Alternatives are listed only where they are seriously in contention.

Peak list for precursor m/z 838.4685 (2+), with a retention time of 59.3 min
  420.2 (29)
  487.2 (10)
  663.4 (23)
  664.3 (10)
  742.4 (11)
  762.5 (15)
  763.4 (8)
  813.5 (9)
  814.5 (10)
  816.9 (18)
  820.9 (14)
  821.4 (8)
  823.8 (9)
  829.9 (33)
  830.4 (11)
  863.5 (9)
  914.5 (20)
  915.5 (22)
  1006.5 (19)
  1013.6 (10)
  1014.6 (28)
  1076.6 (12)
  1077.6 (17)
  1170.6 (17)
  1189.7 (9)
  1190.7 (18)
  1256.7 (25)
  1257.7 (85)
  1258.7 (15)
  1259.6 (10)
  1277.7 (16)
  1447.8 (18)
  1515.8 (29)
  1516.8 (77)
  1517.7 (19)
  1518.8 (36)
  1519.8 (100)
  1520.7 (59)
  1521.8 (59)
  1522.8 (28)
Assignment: (tmtpro)-DSGVVTAAALSPQR, probability 99%
Modified residues: a TMTpro tag on the N-terminus | Elemental formula: C65[13C]7H123N19[15N]2O24 | Monoisotopic mass: 1674.9225 Da | Precursor error: -0.1 ppm | Explained intensity: 24% | Cleavages seen: 7 of 13 | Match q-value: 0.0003 | Neutral mass: 1674.922 Da | Stretches of unproven order: S2-V4, S11-R14
Marked peaks:
  420.2 (29) (b_1)
  487.2 (10) (y_4)
  663.4 (23) (b_4)
  664.3 (10) (b_4 M+1)
  742.4 (11) (y_7)
  762.5 (15) (b_5)
  763.4 (8) (b_5 M+1)
  813.5 (9) (y_8)
  814.5 (10) (n/a)
  816.9 (18) (n/a)
  820.9 (14) (n/a)
  821.4 (8) (n/a)
  823.8 (9) (n/a)
  829.9 (33) (precursor-H2O++)
  830.4 (11) (n/a)
  863.5 (9) (b_6)
  914.5 (20) (y_9)
  915.5 (22) (n/a)
  1006.5 (19) (n/a)
  1013.6 (10) (y_10)
  1014.6 (28) (n/a)
  1076.6 (12) (b_9)
  1077.6 (17) (n/a)
  1170.6 (17) (n/a)
  1189.7 (9) (b_10)
  1190.7 (18) (n/a)
  1256.7 (25) (y_13)
  1257.7 (85) (n/a)
  1258.7 (15) (n/a)
  1259.6 (10) (n/a)
  1277.7 (16) (n/a)
  1447.8 (18) (n/a)
  1515.8 (29) (n/a)
  1516.8 (77) (n/a)
  1517.7 (19) (n/a)
  1518.8 (36) (n/a)
  1519.8 (100) (n/a)
  1520.7 (59) (n/a)
  1521.8 (59) (n/a)
  1522.8 (28) (n/a)

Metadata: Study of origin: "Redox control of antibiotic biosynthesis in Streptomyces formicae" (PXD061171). The sample derives from Streptomyces formicae. The sample: material: whole-cell biomass; medium: SFM agar; time: 5 days growth. Enzyme used for proteolysis: trypsin. MS/MS on Orbitrap Eclipse, fragmentation by CID. Low-resolution MS/MS; allow 0.5 m/z on fragment masses.